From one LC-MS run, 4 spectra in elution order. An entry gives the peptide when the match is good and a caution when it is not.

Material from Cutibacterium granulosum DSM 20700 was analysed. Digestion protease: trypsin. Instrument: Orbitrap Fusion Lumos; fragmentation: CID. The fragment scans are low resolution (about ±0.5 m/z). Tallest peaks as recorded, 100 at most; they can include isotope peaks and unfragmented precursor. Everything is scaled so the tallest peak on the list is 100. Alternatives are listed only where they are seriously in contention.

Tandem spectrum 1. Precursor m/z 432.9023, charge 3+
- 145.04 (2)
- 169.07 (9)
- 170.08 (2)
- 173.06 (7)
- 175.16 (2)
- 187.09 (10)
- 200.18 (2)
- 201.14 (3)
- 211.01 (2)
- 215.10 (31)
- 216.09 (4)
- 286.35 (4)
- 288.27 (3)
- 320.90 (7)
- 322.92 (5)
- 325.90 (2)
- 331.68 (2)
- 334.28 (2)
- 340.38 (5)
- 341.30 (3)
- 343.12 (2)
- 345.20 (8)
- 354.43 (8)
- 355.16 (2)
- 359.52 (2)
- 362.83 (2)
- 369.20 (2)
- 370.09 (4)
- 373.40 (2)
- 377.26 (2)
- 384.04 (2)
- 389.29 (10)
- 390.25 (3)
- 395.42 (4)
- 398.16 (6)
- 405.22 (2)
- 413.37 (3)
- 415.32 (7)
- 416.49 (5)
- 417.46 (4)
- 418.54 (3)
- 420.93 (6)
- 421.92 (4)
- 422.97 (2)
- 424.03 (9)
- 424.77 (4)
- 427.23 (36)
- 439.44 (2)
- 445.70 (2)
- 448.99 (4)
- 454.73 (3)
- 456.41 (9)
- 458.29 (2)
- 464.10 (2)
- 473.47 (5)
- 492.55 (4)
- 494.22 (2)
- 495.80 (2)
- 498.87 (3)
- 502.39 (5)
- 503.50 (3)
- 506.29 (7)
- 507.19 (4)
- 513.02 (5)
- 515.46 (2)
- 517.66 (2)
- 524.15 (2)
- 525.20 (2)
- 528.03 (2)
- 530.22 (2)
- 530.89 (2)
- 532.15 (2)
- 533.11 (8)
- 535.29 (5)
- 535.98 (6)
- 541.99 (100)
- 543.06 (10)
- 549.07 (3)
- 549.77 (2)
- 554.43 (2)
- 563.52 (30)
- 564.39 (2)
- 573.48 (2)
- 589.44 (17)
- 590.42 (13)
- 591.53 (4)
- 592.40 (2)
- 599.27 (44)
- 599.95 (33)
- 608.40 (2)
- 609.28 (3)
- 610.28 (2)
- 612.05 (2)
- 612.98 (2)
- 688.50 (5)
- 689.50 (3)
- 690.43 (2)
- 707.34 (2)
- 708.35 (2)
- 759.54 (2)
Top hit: VDAN[Deamidated]HAVSLTIR
ID confidence: 0.95
Share of listed intensity explained: 44%
Bonds covered: 8 of 11
Residues whose order the peaks leave open: A3-H5, I11-R12
Ions assigned: a2 at 187.09, b2 at 215.10, y2 at 288.27, y6 2+ at 345.20, y3 at 389.29, y3 M+1 at 390.25, parent-H2O 3+ at 427.23, y4 at 502.39, y10 2+ at 541.99, y5 at 589.44, y11 2+ at 599.27, b6 at 609.28, y6 at 688.50, y6 M+1 at 689.50, y7 at 759.54

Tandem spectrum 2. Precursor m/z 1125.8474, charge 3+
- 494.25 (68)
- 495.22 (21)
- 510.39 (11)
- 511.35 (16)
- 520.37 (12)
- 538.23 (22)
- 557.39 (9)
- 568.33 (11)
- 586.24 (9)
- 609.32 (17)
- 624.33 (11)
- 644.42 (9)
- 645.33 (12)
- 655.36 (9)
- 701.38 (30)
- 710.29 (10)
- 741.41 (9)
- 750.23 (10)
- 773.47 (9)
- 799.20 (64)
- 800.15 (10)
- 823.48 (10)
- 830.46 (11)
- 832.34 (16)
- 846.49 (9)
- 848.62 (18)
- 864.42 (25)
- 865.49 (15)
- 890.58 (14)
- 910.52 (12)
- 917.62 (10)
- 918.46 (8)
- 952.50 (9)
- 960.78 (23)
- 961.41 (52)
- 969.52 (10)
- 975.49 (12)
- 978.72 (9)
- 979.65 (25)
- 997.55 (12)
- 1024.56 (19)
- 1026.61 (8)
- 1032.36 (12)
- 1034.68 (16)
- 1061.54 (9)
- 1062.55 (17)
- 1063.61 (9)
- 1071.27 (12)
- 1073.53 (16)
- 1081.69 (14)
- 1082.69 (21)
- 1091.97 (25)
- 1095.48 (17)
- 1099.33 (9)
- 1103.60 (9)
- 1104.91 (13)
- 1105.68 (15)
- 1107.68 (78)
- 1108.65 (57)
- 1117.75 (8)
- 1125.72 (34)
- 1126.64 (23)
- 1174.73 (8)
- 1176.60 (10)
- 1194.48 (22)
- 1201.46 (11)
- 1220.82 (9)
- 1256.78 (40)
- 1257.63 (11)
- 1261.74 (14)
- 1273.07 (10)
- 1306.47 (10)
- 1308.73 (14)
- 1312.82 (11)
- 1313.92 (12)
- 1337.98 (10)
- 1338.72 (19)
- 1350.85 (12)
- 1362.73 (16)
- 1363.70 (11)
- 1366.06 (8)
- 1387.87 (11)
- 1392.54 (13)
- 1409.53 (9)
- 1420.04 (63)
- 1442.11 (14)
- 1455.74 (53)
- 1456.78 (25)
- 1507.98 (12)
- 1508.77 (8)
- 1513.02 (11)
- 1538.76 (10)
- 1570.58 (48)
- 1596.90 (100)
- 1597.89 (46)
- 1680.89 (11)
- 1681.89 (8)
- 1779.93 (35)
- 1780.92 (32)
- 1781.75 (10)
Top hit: VHDSVYYC[Carbamidomethyl]VANM[Oxidation]PGAVPHTSTYSLTN[Deamidated]STMR
ID confidence: 0.95
Share of listed intensity explained: 52%
Bonds covered: 19 of 29
Residues whose order the peaks leave open: V1-H2, S4-V5, C8-A10, P13-A15, P17-H18, S27-R30
Ions assigned: y4 at 494.25, y4 M+1 at 495.22, b5-H2O at 520.37, b5 at 538.23, y5 at 609.32, b6 at 701.38, y6 at 710.29, y14 2+ at 799.20, y7 at 823.48, y15 2+ at 848.62, b7 at 864.42, b7 M+1 at 865.49, b16 2+ at 890.58, y8 at 910.52, y18 2+ at 961.41, y19 2+ at 1034.68, y9 at 1073.53, y10 at 1174.73, y22 2+ or b10-H2O at 1176.60, b10 at 1194.48, y23 2+ at 1256.78, y11 at 1261.74, b11 at 1308.73, y12 at 1362.73, y12 M+1 at 1363.70, y25 2+ at 1420.04, b12 at 1455.74, b12 M+1 at 1456.78, y27 2+ at 1513.02, y28 2+ at 1570.58, y14 at 1596.90, y14 M+1 at 1597.89, b15 at 1680.89, b15 M+1 at 1681.89, b16 at 1779.93, b16 M+1 at 1780.92

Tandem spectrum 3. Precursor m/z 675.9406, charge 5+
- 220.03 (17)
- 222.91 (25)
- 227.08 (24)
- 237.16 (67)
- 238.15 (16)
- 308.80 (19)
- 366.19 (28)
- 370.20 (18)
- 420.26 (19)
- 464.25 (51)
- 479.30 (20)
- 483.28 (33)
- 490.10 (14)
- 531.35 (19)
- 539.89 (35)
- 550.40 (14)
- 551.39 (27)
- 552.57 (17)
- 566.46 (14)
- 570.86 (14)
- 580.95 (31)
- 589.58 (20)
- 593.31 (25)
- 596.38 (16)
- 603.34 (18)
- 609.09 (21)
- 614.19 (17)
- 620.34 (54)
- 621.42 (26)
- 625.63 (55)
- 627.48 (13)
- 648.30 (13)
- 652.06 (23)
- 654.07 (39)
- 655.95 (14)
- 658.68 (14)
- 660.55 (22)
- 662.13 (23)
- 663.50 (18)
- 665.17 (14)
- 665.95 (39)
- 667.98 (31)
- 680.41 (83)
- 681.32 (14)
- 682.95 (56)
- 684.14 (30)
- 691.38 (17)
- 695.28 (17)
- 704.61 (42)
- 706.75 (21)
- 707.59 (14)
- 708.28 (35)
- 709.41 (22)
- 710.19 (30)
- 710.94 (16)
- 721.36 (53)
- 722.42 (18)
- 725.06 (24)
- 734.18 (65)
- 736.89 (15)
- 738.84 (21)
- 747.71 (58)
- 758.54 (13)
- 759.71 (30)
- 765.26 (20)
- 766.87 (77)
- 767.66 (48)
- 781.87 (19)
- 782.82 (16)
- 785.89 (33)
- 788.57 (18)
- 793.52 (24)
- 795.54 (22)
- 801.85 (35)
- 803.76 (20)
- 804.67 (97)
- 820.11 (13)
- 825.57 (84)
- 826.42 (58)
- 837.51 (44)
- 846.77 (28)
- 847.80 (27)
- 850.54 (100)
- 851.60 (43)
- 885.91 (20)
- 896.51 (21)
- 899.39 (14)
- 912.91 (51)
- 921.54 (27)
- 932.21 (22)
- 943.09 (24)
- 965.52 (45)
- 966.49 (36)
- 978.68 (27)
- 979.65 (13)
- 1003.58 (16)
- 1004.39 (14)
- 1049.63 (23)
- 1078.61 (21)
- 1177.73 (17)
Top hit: VHELNDEQLVALRDHIEN[Deamidated]NYQVEGDLRR
ID confidence: 0.50
Next best: VHELNDEQLVALRDHIENN[Deamidated]YQVEGDLRR, probability 0.25; VHELNDEQLVALRDHIENNYQ[Deamidated]VEGDLRR, probability 0.20
These differ only in where the modification sits.
Ions assigned under the best match: y3 2+ at 222.91, b2 at 237.16, b3 at 366.19, b4 at 479.30, b8 2+ at 483.28, b9 2+ at 539.89, b10 2+ at 589.58, b5 at 593.31, y11 2+ at 682.95, b6-NH3 at 691.38, b6 at 708.28, y17 3+ or b18 3+ at 710.19, b13 2+ at 759.71, y19 3+ at 766.87, y20 3+ at 804.67, b7 at 837.51, b8 at 965.52, b9 at 1078.61, b10 at 1177.73

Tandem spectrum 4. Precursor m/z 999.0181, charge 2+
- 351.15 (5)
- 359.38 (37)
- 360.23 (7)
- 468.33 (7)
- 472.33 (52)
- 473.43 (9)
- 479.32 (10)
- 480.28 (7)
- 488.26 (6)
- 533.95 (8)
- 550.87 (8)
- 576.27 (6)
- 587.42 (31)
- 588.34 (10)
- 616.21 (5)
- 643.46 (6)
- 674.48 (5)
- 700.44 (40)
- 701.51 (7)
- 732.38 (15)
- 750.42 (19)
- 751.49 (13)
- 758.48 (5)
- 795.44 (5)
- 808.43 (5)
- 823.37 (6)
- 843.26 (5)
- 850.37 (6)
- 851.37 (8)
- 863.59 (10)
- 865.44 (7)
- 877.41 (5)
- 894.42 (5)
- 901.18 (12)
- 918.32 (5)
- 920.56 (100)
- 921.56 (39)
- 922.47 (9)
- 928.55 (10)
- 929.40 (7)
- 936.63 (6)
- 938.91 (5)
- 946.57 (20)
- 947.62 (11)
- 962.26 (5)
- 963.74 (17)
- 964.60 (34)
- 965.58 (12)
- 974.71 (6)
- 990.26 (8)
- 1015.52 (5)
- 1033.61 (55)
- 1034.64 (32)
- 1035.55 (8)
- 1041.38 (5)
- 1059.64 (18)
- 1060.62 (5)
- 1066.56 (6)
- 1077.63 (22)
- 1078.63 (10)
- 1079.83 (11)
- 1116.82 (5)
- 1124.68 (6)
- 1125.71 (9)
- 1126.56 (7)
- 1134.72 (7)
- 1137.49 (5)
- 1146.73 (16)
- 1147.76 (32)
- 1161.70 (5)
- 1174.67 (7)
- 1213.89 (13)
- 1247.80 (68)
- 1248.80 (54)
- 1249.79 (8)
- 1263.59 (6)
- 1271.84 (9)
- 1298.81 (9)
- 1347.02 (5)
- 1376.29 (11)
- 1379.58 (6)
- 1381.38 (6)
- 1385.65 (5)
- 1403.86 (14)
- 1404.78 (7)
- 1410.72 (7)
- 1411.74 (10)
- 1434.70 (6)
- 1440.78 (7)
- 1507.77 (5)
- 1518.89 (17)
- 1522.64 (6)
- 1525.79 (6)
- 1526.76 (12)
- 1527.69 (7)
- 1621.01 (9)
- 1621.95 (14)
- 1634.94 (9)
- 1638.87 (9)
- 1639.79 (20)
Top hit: YVTDN[Deamidated]GVTIIGYIDLPSR
ID confidence: 0.98
Share of listed intensity explained: 65%
Bonds covered: 11 of 17
Residues whose order the peaks leave open: Y1-D4, G6-V7, P16-R18
Ions assigned: y3 at 359.38, y3 M+1 at 360.23, y4 at 472.33, y4 M+1 at 473.43, b4 at 479.32, b5-H2O at 576.27, y5 at 587.42, y5 M+1 at 588.34, y6 at 700.44, y6 M+1 at 701.51, b7-H2O at 732.38, b7 at 750.42, a8 at 823.37, b8 at 851.37, y7 at 863.59, y8 at 920.56, y8 M+1 at 921.56, a9 at 936.63, b9-H2O at 946.57, b9-H2O M+1 at 947.62, b9 at 964.60, b9 M+1 at 965.58, parent-H2O 2+ at 990.26, y9 at 1033.61, y9 M+1 at 1034.64, b10-H2O at 1059.64, b10 at 1077.63, b10 M+1 at 1078.63, b11 at 1134.72, y10 at 1146.73, y11 at 1247.80, y11 M+1 at 1248.80, y13 at 1403.86, y13 M+1 at 1404.78, b13 at 1410.72, b14-H2O at 1507.77, y14 at 1518.89, b14 at 1525.79, b15-NH3 at 1621.95, b15 at 1638.87